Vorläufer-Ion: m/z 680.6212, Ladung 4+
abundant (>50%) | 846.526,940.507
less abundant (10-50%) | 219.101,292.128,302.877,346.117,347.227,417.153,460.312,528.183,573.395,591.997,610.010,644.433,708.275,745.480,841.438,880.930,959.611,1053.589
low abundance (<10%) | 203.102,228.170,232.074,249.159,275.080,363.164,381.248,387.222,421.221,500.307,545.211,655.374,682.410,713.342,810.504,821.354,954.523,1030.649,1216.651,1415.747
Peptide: VKLDQAGEVLYQAC(cam)NAITTAILTVK
Match confidence: 0.99
Modifications: carbamidomethylation on C14
Monoisotopic mass: 2718.4626 Da
Explained intensity: 78%
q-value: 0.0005
Protein match: Titin (Ttn, A2ASS6)
Residues: 13247-13271
Precursor neutral mass: 2718.456 Da
Order not shown by the fragments: V1-K2, L3-A6, G7-E8, Q12-A13, C14-N15, T23-K25
Fragment annotation:
int TT: 203.102
b2+: 228.170
int AC(cam): 232.074
int C(cam)N: 275.080
int YQ: 292.128
int AC(cam)N: 346.117
y3+: 347.227
int YQA: 363.164
int AITT: 387.222
int AC(cam)NA: 417.153
b8++: 421.221
y4+: 460.312
y5+: 573.395
y6+: 644.433
b6+: 655.374
y7+: 745.480
b8+: 841.438
y8+: 846.526
b16++: 880.930
b9+: 940.507
y9+: 959.611
y10+: 1030.649
b10+: 1053.589
b11+: 1216.651
b13+: 1415.747

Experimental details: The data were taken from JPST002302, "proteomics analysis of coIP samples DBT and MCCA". The analysed material came from Mus musculus. Sample conditions: treatment: anti-DBT antibody pull-down. enzyme=trypsin. How were the spectra acquired? On Q Exactive, using HCD.